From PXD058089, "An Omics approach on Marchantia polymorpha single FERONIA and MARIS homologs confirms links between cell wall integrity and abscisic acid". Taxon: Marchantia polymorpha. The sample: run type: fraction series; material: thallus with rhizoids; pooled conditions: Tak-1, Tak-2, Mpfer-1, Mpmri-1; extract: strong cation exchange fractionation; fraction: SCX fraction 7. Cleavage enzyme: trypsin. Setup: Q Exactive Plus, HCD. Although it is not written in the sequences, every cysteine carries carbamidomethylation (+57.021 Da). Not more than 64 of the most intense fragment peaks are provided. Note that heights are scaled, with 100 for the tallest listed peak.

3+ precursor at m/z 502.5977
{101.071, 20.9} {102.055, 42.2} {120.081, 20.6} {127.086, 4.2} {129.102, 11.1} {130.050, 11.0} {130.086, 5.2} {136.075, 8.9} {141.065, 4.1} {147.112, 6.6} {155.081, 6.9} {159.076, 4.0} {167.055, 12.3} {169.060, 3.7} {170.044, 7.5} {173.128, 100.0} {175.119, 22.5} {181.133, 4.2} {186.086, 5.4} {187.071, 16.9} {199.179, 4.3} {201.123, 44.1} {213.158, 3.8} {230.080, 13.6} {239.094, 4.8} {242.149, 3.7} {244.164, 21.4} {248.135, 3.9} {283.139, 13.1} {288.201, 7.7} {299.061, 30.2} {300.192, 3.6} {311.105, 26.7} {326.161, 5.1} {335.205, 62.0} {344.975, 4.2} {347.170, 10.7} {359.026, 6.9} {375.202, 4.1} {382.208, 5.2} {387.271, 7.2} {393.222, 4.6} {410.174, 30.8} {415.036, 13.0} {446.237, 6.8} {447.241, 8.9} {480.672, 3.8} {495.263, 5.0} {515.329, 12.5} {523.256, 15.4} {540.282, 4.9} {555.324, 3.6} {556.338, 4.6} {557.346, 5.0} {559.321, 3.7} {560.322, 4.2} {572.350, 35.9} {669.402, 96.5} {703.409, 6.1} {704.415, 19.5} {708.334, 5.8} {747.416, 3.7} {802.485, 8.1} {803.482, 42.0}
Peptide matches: {"YM[Oxidation]VIQGEPGQVLR": "99%"}
PTMs: oxidation on M2
Theoretical neutral mass: 1504.7708 Da
Backbone bonds with an ion: 10 of 12
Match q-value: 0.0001
Observed mass: 1504.771 Da
Marked peaks:
- Q immonium, 101.07
- E immonium, 102.06
- Y immonium, 136.08
- y1, 175.12
- internal PGQ, 283.14
- y2, 288.20
- b2, 311.11
- y6++, 335.21
- internal PGQV, 382.21
- y3, 387.27
- b3, 410.17
- a4, 495.26
- y4, 515.33
- b4, 523.26
- y5-NH3, 555.32
- y5, 572.35
- y6, 669.40
- b6, 708.33